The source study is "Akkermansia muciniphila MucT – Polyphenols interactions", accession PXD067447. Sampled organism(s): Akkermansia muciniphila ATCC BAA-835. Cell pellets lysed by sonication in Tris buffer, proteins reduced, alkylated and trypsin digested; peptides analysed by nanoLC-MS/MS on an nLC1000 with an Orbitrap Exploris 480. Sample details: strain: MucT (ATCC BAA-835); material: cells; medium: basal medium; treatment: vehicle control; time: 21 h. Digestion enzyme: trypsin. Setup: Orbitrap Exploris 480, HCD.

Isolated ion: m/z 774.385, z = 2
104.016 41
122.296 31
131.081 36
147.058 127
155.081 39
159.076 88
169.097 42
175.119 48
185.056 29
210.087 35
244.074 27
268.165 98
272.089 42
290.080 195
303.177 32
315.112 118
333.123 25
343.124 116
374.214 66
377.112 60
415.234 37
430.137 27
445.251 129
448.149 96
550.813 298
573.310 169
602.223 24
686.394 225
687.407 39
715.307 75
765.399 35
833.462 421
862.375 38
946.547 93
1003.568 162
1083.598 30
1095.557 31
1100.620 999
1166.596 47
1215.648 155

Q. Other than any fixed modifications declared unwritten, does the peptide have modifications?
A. Yes. To report: propionamide on C3.

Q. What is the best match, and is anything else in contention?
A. ASC[Propionamide]DPGLFLQAAQR [fairly confident, 90%]

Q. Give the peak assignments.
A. a2 at 131.081 | PG internal at 155.081 | b2 at 159.076 | y1 at 175.119 | PGL internal at 268.165 | C[Propionamide]D internal at 290.080 | y2 at 303.177 | b3-H2O at 315.112 | b3 at 333.123 | y3 at 374.214 | SC[Propionamide]D internal at 377.112 | PGLF internal at 415.234 | b4-H2O at 430.137 | y4 at 445.251 | b4 at 448.149 | y10++ at 550.813 | y5 at 573.310 | b6 at 602.223 | y6 at 686.394 | b7 at 715.307 | y7 at 833.462 | b8 at 862.375 | y8 at 946.547 | y9 at 1003.568 | y10-NH3 at 1083.598 | y10 at 1100.620 | y11 at 1215.648

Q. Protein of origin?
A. Chaperone protein ClpB (clpB, B2UQD4), residues 52 to 65.